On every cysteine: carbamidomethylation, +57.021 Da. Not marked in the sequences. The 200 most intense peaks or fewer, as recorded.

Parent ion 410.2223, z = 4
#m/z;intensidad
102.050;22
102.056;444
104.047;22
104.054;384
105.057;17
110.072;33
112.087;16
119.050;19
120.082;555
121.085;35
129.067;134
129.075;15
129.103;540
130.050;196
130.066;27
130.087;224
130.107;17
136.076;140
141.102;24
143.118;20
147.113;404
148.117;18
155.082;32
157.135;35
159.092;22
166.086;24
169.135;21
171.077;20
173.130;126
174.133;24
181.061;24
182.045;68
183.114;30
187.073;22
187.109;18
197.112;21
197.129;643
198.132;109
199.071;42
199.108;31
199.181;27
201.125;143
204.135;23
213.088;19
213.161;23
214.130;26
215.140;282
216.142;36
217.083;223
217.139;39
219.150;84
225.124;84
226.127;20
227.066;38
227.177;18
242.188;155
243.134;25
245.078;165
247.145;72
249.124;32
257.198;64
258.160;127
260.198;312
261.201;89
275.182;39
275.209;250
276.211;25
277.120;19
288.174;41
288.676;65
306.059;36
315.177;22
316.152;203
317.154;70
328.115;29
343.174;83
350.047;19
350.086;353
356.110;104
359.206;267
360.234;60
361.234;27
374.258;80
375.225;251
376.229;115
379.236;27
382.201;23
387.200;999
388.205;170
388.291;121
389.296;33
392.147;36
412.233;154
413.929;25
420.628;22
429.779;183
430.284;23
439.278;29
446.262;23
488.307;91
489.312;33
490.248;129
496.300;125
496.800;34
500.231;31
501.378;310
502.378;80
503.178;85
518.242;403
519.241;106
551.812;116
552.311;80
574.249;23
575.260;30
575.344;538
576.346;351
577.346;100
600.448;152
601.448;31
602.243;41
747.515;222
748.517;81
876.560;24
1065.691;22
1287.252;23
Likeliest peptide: RTEMEN[Deamidated]EFVLIKK (confidence 99%)
PTMs: deamidation on N6 | Theoretical neutral mass: 1636.8494 Da | Share of listed intensity explained: 56% | Protein: Keratin, type II cytoskeletal 8 (KRT8, P05787) | Location: 186-198 | Observed mass: 1636.860 Da | Residues the ladder does not order: R1-T2
Fragment ions: 102.056 -> Imm-E | 104.054 -> Imm-M | 105.057 -> Imm-M isotope | 112.087 -> Imm-R-17 | 120.082 -> Imm-F | 121.085 -> Imm-F isotope | 129.103 -> y1-18 | 130.087 -> y1-17 | 147.113 -> y1 | 148.117 -> y1 isotope | 199.181 -> internal-LI-28 | 213.161 -> internal-VL | 217.083 -> internal-EN[Deamidated]-28 | 219.150 -> internal-FV-28 | 227.066 -> internal-EN[Deamidated]-18 | 227.177 -> internal-LI | 242.188 -> internal-IK | 245.078 -> internal-EN[Deamidated] | 247.145 -> internal-FV | 249.124 -> internal-EF-28 | 257.198 -> y2-18 | 258.160 -> b2 | 275.209 -> y2 | 276.211 -> y2 isotope | 277.120 -> internal-EF | 359.206 -> a3 | 374.258 -> y6^2 | 387.200 -> b3 | 388.205 -> b3 isotope | 388.291 -> y3 | 389.296 -> y3 isotope | 392.147 -> internal-N[Deamidated]EF | 429.779 -> y7-18^2 | 430.284 -> y7-18^2 isotope | 490.248 -> a4 | 496.300 -> y8^2 | 496.800 -> y8^2 isotope | 500.231 -> b4-18 | 501.378 -> y4 | 502.378 -> y4 isotope | 518.242 -> b4 | 519.241 -> b4 isotope | 551.812 -> y9-18^2 | 552.311 -> y9-18^2 isotope | 600.448 -> y5 | 601.448 -> y5 isotope | 747.515 -> y6 | 748.517 -> y6 isotope | 876.560 -> y7

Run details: The sample comes from Homo sapiens. Recorded for this sample: material: colorectal tissue, microdissected cells (FFPE); clinical group: adenoma. Protease used: trypsin. The fragmentation method was HCD.